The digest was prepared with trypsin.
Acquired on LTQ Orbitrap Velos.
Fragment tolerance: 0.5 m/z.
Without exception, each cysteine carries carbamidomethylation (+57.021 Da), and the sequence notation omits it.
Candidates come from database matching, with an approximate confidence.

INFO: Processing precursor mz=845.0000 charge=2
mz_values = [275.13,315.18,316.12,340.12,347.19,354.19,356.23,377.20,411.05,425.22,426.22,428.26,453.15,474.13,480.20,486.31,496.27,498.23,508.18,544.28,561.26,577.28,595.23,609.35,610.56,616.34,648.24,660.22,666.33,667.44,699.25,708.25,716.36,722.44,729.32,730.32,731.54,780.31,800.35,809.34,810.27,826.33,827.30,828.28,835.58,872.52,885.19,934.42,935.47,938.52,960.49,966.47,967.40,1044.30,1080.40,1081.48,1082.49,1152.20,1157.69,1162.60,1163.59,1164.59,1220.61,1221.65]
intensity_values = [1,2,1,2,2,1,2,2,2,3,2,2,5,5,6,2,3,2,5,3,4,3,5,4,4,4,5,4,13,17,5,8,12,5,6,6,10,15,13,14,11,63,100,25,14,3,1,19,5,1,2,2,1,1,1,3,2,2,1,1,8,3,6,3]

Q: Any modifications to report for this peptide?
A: Yes. The peptide carries the following: a SILAC label on K7 and a heavy SILAC label on R15.

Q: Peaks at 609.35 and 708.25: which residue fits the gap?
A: A gap of 98.90 fits valine (V), residue mass 99.07.

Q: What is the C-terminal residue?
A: R, that is, arginine.

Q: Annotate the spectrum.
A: y5 (609.35), y6 (708.25), y8 (934.42), y10 (1163.59), y11 (1220.61), y12^2 (667.44), b3 (356.23), b5-18 (508.18), a5 (498.23), a6 (595.23), y8+i (935.47), y10+i (1164.59), y11+i (1221.65)

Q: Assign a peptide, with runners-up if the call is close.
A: {"LLELGPK(+4.03)PEVAQQTR(+6.02)": "99%"}

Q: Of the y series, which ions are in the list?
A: y5, y6, y8, y10, y11 and y12.